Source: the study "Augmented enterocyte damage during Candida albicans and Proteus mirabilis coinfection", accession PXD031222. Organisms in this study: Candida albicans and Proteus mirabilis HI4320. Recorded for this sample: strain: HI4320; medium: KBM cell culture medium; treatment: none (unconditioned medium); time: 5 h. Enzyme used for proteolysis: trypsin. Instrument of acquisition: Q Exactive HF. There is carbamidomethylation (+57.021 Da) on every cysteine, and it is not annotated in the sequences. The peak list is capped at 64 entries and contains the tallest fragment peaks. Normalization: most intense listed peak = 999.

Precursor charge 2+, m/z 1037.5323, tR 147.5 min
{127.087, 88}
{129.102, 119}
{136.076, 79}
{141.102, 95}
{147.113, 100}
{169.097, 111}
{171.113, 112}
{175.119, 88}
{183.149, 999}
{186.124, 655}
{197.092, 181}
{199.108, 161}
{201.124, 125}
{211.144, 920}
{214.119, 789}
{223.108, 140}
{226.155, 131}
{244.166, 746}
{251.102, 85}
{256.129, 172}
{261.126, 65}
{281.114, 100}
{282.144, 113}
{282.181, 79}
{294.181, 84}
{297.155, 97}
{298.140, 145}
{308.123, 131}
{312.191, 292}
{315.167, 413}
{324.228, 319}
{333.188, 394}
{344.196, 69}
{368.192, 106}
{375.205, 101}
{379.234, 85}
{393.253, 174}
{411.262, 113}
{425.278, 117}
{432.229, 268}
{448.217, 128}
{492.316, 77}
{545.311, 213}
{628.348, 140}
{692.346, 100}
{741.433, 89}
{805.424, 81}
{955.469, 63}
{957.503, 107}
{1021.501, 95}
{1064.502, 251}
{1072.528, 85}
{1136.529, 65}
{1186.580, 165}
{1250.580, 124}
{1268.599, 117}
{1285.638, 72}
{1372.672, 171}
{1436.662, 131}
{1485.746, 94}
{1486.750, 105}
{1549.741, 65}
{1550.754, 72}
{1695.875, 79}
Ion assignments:
147.113	y1 +K
244.166	y2 +P
375.205	y3 +M
432.229	y4 +G
545.311	y5 +I
692.346	y6 +M[Oxidation]
805.424	y7 +L
1021.501	y9 +SE
1136.529	y10 +D
1250.580	y11 +N
1436.662	y13 +SV
1549.741	y14 +L
214.119	b2 +NV
315.167	b3 +T
129.102	y1-H2O
226.155	y2-H2O
628.348	y6-CH4SO
741.433	y7-CH4SO
957.503	y9-CH4SO
1072.528	y10-CH4SO
1186.580	y11-CH4SO
1285.638	y12-CH4SO
1372.672	y13-CH4SO
197.092	b2-NH3
297.155	b3-H2O
298.140	b3-NH3
186.124	a2
294.181	TPI-H2O internal
312.191	TPI internal
324.228	PIL internal
411.262	VTPI internal
425.278	TPIL internal
1550.754	y14 M+1
Candidate sequences:
* NVTPILSVNDSELM[Oxidation]IGMPK: 99%
Modifications: oxidation on M14
Elemental formula: C89H152N22O30S2
Calculated mass: 2073.0486 Da
Error: +0.7 ppm
Bond coverage: 14 of 18
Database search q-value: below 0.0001
Protein's organism: Proteus mirabilis
Precursor neutral mass: 2073.050 Da
Stretches of unproven order: N1-V2, P4-I5, S7-V8, S11-E12